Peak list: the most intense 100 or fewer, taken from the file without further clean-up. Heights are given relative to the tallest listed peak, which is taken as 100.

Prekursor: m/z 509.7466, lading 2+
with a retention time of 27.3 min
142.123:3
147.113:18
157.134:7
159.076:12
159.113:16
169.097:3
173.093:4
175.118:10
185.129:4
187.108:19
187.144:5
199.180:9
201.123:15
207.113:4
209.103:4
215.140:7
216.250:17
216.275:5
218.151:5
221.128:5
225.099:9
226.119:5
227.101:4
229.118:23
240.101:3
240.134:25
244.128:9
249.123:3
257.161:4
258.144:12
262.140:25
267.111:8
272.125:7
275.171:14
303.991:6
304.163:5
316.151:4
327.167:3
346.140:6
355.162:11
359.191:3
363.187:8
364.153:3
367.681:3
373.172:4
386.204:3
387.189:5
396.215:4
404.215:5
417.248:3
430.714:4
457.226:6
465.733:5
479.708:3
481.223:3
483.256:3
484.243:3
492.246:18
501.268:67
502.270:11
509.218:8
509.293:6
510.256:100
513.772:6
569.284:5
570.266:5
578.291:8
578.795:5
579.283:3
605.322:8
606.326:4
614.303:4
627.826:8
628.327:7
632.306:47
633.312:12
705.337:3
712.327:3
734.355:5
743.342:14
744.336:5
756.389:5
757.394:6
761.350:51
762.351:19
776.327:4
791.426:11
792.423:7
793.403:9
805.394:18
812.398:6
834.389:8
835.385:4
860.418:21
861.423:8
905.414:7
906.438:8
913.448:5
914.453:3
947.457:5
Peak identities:
  501.268 y4+
  761.350 y6+
  632.306 y5+
  240.134 b3-H2O+
  860.418 y7+
  762.351 y6+ iso1
  147.113 y1+
  743.342 y6-H2O+
  275.171 y2+
  258.144 b3+
  159.076 b2+
  633.312 y5+ iso1
  355.162 int(PEQ)
  502.270 y4+ iso1
  861.423 y7+ iso1
  404.215 y3+
  387.189 b4+
  947.457 y8+
  257.161 y2-H2O+
  316.151 int(SVE)
  430.714 y7++
  614.303 y5-H2O+
  483.256 y4-H2O+
  386.204 y3-H2O+
  359.191 a4+
  484.243 y4-NH3+
Possible identities:
- ASVEMPEQK (99%)
Intensity explained: 39%
Bond coverage: 8 of 8
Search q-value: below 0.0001
Neutral mass: 1017.479 Da
Order not fixed by the main ion series: none

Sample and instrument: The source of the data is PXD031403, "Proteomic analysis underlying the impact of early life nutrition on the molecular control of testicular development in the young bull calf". Material from Bos taurus was analysed. Experimental condition: material: testes parenchyma. enzyme=trypsin. Instrument used: Q Exactive. Fragmentation used: HCD.